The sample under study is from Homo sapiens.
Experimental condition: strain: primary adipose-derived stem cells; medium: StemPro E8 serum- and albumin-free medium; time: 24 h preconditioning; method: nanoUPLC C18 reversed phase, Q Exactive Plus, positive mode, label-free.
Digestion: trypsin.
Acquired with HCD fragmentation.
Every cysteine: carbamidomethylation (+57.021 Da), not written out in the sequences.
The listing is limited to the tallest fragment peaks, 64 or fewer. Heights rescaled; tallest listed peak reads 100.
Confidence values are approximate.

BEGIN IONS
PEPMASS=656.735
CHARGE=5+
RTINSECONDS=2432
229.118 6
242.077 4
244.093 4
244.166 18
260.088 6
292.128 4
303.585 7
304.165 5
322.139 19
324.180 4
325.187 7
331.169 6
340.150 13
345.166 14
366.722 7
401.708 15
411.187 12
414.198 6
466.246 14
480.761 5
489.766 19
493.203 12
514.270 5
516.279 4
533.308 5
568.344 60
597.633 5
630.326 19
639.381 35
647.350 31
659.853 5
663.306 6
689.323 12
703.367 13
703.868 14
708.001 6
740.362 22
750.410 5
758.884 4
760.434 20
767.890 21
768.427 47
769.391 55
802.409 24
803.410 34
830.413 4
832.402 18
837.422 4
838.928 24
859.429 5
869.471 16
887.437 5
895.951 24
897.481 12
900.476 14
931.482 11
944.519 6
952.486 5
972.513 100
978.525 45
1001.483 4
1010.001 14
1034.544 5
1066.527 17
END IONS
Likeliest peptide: KIYQNIQDGSLDLNAAESGVQHKPSAPQGGR isolated at M+1 [85%] or KIYQNIQ[+0.9840]DGSLDLNAAESGVQHKPSAPQGGR [5%]
Deamidation and a 13C precursor both add about 1 Da.
Mods: none | Elemental formula: C139H224N44O48 | Calculated mass: 3277.6440 Da | Protein match: Ras-related protein Rab-14 (RAB14, P61106) | Organism: Homo sapiens | Residues the ladder does not order: K1-Q4, Q7-S10, G19-Q21, P24-A26, P27-R31
Assignments (top candidate):
514.270	y5
769.391	y8
897.481	y9
1034.544	y10
659.853	y13 2+
703.367	y14 2+
767.890	y15 2+
803.410	y16 2+
838.928	y17 2+
895.951	y18 2+
597.633	y18 3+
952.486	y19 2+
1010.001	y20 2+
1066.527	y21 2+
533.308	b4
647.350	b5
324.180	b5 2+
760.434	b6
837.422	b15 2+
758.884	y15-H2O 2+
830.413	y17-NH3 2+
887.437	y18-NH3 2+
1001.483	y20-NH3 2+
516.279	b4-NH3
630.326	b5-NH3
242.077	int DGS-H2O
260.088	int DGS
414.198	int IQDG
703.868	y14 2+ M+1